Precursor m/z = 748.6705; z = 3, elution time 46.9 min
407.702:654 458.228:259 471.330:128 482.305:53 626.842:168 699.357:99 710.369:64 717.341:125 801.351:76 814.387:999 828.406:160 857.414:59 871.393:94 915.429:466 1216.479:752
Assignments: {"717.341": "y5", "814.387": "y6 +P", "407.702": "y6++", "915.429": "y7 +T", "458.228": "y7++", "801.351": "b8", "1216.479": "b12"}
First choice: DFGSASHVADNDITPY[+79.9663]LVSR
Est. probability: 75%
Close rivals: DFGSASHVADNDITPYLVS[+79.9663]R, 15%
Same sequence; the site is what is uncertain.
Protein: Serine/threonine-protein kinase PRP4 homolog (PRP4K, Q13523); Precursor neutral mass: 2242.990 Da

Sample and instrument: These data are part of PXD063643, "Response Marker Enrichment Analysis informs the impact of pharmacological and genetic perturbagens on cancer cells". The sample is from Homo sapiens. Recorded for this sample: strain: P31/FUJ; material: acute myeloid leukaemia cell line cells; health: acute myeloid leukaemia; extract: phosphopeptide enrichment (TiO2). Peptides were produced with trypsin as the protease. These spectra were measured on Q Exactive.